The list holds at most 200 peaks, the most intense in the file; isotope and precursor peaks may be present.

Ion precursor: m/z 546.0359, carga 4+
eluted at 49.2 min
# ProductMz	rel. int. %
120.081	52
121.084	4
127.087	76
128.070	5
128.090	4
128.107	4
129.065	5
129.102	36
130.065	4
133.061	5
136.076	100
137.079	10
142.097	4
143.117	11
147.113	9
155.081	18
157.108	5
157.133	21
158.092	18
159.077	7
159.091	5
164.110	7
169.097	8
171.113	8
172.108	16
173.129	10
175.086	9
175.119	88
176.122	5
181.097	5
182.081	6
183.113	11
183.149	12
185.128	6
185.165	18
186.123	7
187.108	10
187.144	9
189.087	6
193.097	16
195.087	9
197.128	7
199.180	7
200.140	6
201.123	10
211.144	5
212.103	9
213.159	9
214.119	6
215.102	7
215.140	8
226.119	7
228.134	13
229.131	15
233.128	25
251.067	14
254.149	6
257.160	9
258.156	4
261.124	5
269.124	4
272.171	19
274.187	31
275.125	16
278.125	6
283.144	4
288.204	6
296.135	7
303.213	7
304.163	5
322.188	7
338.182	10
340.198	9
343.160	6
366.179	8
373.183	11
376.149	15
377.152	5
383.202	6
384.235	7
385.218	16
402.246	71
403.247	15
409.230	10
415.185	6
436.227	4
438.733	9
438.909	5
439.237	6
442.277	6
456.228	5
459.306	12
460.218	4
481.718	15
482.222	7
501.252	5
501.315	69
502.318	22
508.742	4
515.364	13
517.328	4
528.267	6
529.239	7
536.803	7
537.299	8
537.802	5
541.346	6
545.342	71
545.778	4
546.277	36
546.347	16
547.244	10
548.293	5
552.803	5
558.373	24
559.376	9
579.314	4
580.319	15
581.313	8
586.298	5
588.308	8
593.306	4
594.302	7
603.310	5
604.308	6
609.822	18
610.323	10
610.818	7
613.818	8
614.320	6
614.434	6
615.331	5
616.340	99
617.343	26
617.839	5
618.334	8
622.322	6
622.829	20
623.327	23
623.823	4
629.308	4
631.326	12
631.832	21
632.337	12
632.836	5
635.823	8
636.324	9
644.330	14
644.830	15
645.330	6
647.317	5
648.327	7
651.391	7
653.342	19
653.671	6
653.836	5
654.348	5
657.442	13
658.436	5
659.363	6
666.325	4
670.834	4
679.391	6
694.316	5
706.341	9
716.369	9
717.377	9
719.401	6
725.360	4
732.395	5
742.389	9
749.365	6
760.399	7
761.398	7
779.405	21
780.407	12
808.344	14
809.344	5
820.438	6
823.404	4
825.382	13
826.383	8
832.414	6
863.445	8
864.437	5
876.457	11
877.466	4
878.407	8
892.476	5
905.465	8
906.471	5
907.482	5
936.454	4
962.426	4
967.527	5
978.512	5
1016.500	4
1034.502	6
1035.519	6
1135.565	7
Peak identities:
m/z 175.119: y1 +R
m/z 274.187: y2 +V
m/z 402.246: y3 +Q
m/z 501.315: y4 +V
m/z 616.340: y5 +D
m/z 779.405: y6 +Y
m/z 876.457: y7 +P
m/z 438.733: y7²⁺
m/z 586.298: y10²⁺ +HGT
m/z 155.081: b2 +GP
m/z 212.103: b3 +G
m/z 383.202: b4 +K[Carbamyl]
m/z 647.317: b6 +YT
m/z 760.399: b7 +I
m/z 653.342: b12²⁺
m/z 157.108: y1-H2O
m/z 158.092: y1-NH3
m/z 257.160: y2-NH3
m/z 384.235: y3-H2O
m/z 385.218: y3-NH3
m/z 366.179: b4-NH3
m/z 529.239: b5-NH3
m/z 629.308: b6-H2O
m/z 742.389: b7-H2O
m/z 594.302: b11-NH3²⁺
m/z 644.330: b12-H2O²⁺
m/z 644.830: b12-NH3²⁺
m/z 127.087: a2
m/z 159.077: internal-GT
m/z 187.108: internal-DV-CO
m/z 187.144: internal-TI-CO
m/z 195.087: internal-HG
m/z 197.128: internal-TI-H2O
m/z 200.140: internal-VQ-CO
m/z 215.102: internal-DV
m/z 215.140: internal-TI
m/z 228.134: internal-VQ
m/z 229.131: internal-GK[Carbamyl]
m/z 233.128: internal-PY-CO
m/z 261.124: internal-PY
m/z 275.125: internal-HH
m/z 278.125: internal-HGT-H2O
m/z 296.135: internal-HGT
m/z 343.160: internal-DVQ
m/z 376.149: internal-PYD
m/z 136.076: imm Y
m/z 128.090: a2 13C
m/z 137.079: imm Y 13C
m/z 176.122: y1 13C
m/z 377.152: internal-PYD 13C
m/z 403.247: y3 13C
m/z 439.237: y7²⁺ 13C
m/z 502.318: y4 13C
m/z 617.343: y5 13C
m/z 645.330: b12-NH3²⁺ 13C
m/z 761.398: b7 13C
m/z 780.407: y6 13C
m/z 877.466: y7 13C
Match: GPGK[Carbamyl]YTIIHHGTPYDVQVR
Probability: 0.80
Other contenders: something unlisted - 0.20
Precursor neutral mass: 2180.114 Da

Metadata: Digestion enzyme: trypsin.